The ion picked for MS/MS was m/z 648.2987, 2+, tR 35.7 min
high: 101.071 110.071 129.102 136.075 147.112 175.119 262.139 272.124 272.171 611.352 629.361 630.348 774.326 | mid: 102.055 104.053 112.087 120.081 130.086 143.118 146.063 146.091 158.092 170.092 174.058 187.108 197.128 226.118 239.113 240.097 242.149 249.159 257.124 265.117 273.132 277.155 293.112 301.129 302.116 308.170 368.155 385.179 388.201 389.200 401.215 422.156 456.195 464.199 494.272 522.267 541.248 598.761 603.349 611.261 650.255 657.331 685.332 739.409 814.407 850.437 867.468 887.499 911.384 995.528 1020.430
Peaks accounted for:
mz,ion
147.112,y1 +K
262.139,y2 +D
464.199,y4 +SD
611.261,y5 +F
774.326,y6 +Y
911.384,y7 +H
456.195,y7++
541.248,y9++ +GL
598.761,y10++ +D
272.124,b3 +VDG
522.267,b5 +LH
685.332,b6 +Y
129.102,y1-H2O
130.086,y1-NH3
187.108,a2
494.272,a5
657.331,a6
308.170,internal-GLH
110.071,imm. H
120.081,imm. F
136.075,imm. Y
Best hit: VDGLHYFSDDK [confident, 99%]
Molecular formula: C58H82N14O20; Error: -0.1 ppm; Matched intensity: 38%; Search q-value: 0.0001

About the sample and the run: Enzyme: trypsin. Spectra from Q Exactive HF.